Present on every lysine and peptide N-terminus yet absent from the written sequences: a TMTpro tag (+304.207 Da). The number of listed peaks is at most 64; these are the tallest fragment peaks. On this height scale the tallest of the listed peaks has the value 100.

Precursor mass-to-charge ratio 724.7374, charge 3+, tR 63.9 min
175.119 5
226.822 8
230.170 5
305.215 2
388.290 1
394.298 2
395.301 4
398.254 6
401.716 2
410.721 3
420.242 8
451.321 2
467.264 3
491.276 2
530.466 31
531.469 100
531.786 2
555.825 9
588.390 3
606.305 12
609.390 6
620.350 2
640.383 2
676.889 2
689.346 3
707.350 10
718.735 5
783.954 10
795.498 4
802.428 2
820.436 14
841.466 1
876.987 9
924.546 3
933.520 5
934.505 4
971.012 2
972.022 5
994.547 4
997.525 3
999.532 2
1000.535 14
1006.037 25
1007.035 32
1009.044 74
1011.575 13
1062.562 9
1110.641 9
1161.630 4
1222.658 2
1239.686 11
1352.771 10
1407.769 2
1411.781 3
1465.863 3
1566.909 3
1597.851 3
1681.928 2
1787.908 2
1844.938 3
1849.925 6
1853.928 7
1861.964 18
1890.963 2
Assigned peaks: b5 820.436, y6 1011.575, b3 606.305, y8 1239.686, y11++ 783.954, b4 707.350, y9 1352.771, y13++ 876.987, y7 1110.641, y7++ 555.825, b7 1062.562, b1 420.242, y4++ 398.254, b6 933.520, parent-H2O+++ 718.735, y1 175.119, y6-NH3 994.547, b8 1161.630, y4 795.498, y10 1465.863, y11 1566.909, y5 924.546, b4-H2O 689.346, y8++ 620.350, y9++ 676.889, b2 491.276, whole tag 305.215, y8-NH3 1222.658, b5-H2O 802.428, y12 1681.928, y12++ 841.466
Best candidate: DADTLLEVSETSKR (prob. 0.99)
Mods: only the fixed ones; Molecular formula: C80[13C]14H160N20[15N]4O33; Mass error: -1.2 ppm; Bond coverage: 11 of 13; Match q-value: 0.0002; Measured neutral mass: 2171.190 Da

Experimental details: Proteins were cut into peptides with trypsin. Source instrument: Orbitrap Fusion Lumos.